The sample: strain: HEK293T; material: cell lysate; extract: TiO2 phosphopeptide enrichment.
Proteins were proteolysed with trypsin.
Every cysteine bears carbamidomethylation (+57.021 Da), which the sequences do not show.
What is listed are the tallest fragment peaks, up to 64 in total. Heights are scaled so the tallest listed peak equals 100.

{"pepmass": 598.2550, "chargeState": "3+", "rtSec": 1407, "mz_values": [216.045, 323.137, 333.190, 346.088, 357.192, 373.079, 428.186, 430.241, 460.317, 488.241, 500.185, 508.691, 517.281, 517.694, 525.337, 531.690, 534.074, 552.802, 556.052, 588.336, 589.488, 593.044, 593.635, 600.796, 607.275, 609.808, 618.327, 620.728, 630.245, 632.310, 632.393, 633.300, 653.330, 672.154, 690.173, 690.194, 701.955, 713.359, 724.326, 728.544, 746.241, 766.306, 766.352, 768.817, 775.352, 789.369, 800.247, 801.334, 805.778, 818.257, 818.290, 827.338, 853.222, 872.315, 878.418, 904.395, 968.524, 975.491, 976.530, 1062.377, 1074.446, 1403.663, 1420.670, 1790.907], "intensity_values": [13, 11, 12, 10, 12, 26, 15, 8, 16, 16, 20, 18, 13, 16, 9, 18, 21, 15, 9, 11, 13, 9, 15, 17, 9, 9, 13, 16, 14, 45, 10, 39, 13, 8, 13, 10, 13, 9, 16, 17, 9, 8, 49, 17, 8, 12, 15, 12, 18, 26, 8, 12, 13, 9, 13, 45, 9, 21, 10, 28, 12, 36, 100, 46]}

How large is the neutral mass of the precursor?
The expression (m/z − 1.00728) × 3 evaluates to 1791.743 Da.

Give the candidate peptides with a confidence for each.
* Y[Phospho]EDSDKPFVDSPASR	0.99

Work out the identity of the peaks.
a1+	216.045
y3+	333.190
b2+	373.079
y4+	430.241
y9++	488.241
y5+	517.281
b8++	531.690
y11-H2O++	600.796
y11++	609.808
y6+	632.310
y12++	653.330
b5-H2O+	672.154
b5+	690.173
y7-H2O+	713.359
b13++	766.306
y14-H2O++	766.352
y14++	775.352
b6-H2O+	800.247
b6+	818.257
y9+	975.491
b8+	1062.377
y13-NH3+	1403.663
y13+	1420.670

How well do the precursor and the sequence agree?
Calc. m/z 598.2524, error +4.4 ppm.

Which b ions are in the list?
b2, b5, b6, b8 and b13.